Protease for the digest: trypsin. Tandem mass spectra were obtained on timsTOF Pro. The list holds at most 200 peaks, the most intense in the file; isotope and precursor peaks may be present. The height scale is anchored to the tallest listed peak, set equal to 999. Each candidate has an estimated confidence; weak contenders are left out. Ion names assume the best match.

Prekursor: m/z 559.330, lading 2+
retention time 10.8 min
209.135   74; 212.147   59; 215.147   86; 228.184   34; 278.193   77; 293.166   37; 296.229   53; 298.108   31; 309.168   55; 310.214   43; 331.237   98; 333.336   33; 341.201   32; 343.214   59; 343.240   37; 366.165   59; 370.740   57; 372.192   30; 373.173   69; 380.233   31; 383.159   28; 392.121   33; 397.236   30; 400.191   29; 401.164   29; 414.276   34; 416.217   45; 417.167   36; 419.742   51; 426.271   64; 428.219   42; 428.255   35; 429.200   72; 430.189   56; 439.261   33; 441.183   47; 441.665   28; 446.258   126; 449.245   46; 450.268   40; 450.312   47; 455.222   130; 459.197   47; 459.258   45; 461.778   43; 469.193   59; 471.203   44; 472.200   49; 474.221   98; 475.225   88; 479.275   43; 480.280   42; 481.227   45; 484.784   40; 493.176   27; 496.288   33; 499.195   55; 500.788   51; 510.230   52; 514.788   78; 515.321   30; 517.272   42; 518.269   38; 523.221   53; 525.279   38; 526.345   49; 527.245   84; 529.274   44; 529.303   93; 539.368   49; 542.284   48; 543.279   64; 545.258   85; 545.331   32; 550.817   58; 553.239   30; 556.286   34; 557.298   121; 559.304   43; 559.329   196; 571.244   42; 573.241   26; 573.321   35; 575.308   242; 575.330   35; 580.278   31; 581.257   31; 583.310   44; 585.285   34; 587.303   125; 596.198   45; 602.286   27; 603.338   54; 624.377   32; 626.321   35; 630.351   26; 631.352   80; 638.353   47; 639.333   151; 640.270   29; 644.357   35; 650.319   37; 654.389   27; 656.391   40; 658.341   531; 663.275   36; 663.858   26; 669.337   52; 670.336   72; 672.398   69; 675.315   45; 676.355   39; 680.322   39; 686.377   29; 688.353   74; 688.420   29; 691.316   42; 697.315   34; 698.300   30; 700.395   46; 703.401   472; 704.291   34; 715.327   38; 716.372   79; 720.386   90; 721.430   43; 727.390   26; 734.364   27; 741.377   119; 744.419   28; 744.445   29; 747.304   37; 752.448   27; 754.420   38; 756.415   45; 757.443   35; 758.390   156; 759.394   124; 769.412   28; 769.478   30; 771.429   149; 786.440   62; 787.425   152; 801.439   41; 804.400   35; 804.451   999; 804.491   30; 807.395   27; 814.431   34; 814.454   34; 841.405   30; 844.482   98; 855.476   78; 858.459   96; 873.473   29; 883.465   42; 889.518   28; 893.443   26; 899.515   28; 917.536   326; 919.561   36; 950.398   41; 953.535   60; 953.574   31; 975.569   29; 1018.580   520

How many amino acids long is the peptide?
10 residues long.

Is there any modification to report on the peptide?
No, nothing to report.

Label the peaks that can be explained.
- y(7), 804.451
- y(9), 1018.580
- y(6), 703.401
- y(8), 917.536
- y(5), 575.308
- p++, 559.329
- b(7), 787.425
- y(4), 446.258
- y(5)-H2O, 557.298
- y(3), 331.237
- int. TKED, 474.221
- b(8), 858.459
- int. EDAL, 429.200
- int. KED, 373.173
- b(6), 672.398
- y(7)-H2O, 786.440
- b(9)-H2O, 953.535
- p-NH3++, 550.817
- y(9)-H2O++, 500.788
- y(8)-H2O++, 450.268
- y(4)-H2O, 428.255
- y(6)-NH3, 686.377
- b(7)-H2O, 769.412
- y(8)-H2O, 899.515
- b(6)-H2O, 654.389

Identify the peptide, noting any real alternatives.
VTLTKEDALK (0.99)

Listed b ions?
b6, b7 and b8.

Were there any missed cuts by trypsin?
1, on the C-terminal side of K5.

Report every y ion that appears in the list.
y3, y4, y5, y6, y7, y8 and y9.

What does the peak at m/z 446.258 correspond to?
m/z 446.258 is labelled y(4), which refers to the last 4 residues (DALK), charge 1+.